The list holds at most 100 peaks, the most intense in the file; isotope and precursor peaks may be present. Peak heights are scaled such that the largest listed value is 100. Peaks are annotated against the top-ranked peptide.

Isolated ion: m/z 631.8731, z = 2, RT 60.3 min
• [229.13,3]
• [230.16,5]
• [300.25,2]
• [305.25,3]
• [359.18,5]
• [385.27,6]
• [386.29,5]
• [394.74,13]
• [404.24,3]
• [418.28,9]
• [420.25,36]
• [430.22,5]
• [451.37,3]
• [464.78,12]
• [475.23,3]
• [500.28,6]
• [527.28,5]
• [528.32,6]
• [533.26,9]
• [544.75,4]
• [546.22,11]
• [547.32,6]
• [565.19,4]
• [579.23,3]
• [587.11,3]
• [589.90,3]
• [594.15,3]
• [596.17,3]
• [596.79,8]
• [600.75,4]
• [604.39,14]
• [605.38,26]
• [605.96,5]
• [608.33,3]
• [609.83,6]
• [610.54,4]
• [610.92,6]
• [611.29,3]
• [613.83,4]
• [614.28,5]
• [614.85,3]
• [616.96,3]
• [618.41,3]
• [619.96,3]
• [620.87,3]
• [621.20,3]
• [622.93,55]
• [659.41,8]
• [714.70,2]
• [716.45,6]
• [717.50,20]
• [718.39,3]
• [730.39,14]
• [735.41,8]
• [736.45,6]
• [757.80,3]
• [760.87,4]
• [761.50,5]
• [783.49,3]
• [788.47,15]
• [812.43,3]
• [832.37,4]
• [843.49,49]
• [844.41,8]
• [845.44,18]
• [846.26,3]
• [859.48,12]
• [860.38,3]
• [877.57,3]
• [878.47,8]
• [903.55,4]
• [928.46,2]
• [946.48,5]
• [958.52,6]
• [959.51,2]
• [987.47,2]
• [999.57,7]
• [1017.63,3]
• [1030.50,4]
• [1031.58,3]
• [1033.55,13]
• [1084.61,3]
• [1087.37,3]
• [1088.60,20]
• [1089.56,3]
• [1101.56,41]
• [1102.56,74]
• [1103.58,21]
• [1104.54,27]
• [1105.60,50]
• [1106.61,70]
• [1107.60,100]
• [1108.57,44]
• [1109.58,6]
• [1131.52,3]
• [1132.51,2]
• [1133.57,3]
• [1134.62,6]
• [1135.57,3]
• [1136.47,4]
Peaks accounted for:
404.24  y4+
475.23  y5+
546.22  y6+
659.41  y7+
730.39  y8+
843.49  y9+
420.25  b1+
533.26  b2+
604.39  b3+
717.50  b4+
788.47  b5+
859.48  b6+
946.48  b7+
1017.63  b8+
1088.60  b9+
528.32  y6-H2O+
928.46  b7-H2O+
999.57  b8-H2O+
622.93  p-H2O++
718.39  b4+ iso1
844.41  y9+ iso1
860.38  b6+ iso1
1089.56  b9+ iso1
First choice: (+304.21)-DLALAASAAR
ID confidence: 0.99
Mods: a TMTpro tag on the N-terminus
Chemical formula: C48[13C]7H96N14[15N]2O17
Calculated mass: 1261.7315 Da
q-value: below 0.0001
From protein: 3-hydroxyisobutyrate dehydrogenase (KY5_7617, A0A291QMI1)
Measured neutral mass: 1261.732 Da
Order not shown by the fragments: none

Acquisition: The sample was taken from Streptomyces formicae. The protease used was trypsin. For these measurements the instrument was Orbitrap Eclipse and fragmentation was done by CID. Fragment m/z values are accurate only to about 0.5.